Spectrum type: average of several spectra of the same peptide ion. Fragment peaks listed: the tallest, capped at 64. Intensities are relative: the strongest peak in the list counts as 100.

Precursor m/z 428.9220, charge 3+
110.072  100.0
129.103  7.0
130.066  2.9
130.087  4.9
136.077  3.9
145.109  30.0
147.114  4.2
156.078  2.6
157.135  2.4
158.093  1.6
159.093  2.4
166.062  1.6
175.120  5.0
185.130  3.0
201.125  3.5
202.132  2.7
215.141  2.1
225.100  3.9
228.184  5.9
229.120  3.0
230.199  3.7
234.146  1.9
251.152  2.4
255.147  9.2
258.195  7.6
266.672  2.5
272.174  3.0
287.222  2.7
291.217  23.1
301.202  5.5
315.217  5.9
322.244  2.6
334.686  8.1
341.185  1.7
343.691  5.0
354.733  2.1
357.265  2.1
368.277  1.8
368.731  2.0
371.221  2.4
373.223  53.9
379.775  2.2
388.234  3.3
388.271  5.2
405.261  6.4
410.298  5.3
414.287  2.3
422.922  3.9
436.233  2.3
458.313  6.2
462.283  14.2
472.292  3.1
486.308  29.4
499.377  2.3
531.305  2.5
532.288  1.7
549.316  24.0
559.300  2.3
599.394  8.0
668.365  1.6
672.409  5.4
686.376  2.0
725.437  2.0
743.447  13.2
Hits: {"[iTRAQ4plex]-IDILHSGNK[iTRAQ4plex]": 0.99}
Modified residues: an iTRAQ 4-plex tag on the N-terminus and an iTRAQ 4-plex tag on K9; Formula: C51[13C]6H97N15[15N]2O16; Share of listed intensity explained: 71%; Residues the ladder does not order: none
Identified fragments:
110.072  100.0 (immonium H)
129.103  7.0 (unassigned)
130.066  2.9 (unassigned)
130.087  4.9 (unassigned)
136.077  3.9 (unassigned)
145.109  30.0 (intact tag)
147.114  4.2 (unassigned)
156.078  2.6 (unassigned)
157.135  2.4 (unassigned)
158.093  1.6 (unassigned)
159.093  2.4 (unassigned)
166.062  1.6 (unassigned)
175.120  5.0 (unassigned)
185.130  3.0 (unassigned)
201.125  3.5 (int DI-28)
202.132  2.7 (unassigned)
215.141  2.1 (unassigned)
225.100  3.9 (int HS)
228.184  5.9 (unassigned)
229.120  3.0 (int DI)
230.199  3.7 (a1)
234.146  1.9 (unassigned)
251.152  2.4 (int LH)
255.147  9.2 (unassigned)
258.195  7.6 (b1)
266.672  2.5 (unassigned)
272.174  3.0 (unassigned)
287.222  2.7 (unassigned)
291.217  23.1 (y1)
301.202  5.5 (unassigned)
315.217  5.9 (unassigned)
322.244  2.6 (unassigned)
334.686  8.1 (y5-18^2+)
341.185  1.7 (unassigned)
343.691  5.0 (y5^2+)
354.733  2.1 (unassigned)
357.265  2.1 (unassigned)
368.277  1.8 (unassigned)
368.731  2.0 (b5^2+)
371.221  2.4 (unassigned)
373.223  53.9 (b2)
379.775  2.2 (unassigned)
388.234  3.3 (y2-17)
388.271  5.2 (unassigned)
405.261  6.4 (y2)
410.298  5.3 (unassigned)
414.287  2.3 (unassigned)
422.922  3.9 (precursor-18^3+)
436.233  2.3 (unassigned)
458.313  6.2 (a3)
462.283  14.2 (y3)
472.292  3.1 (unassigned)
486.308  29.4 (b3)
499.377  2.3 (unassigned)
531.305  2.5 (y4-18)
532.288  1.7 (y4-17)
549.316  24.0 (y4)
559.300  2.3 (unassigned)
599.394  8.0 (b4)
668.365  1.6 (y5-18)
672.409  5.4 (unassigned)
686.376  2.0 (y5)
725.437  2.0 (unassigned)
743.447  13.2 (unassigned)

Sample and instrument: The sample was obtained from Plasmodium falciparum. MS/MS fragmentation: HCD.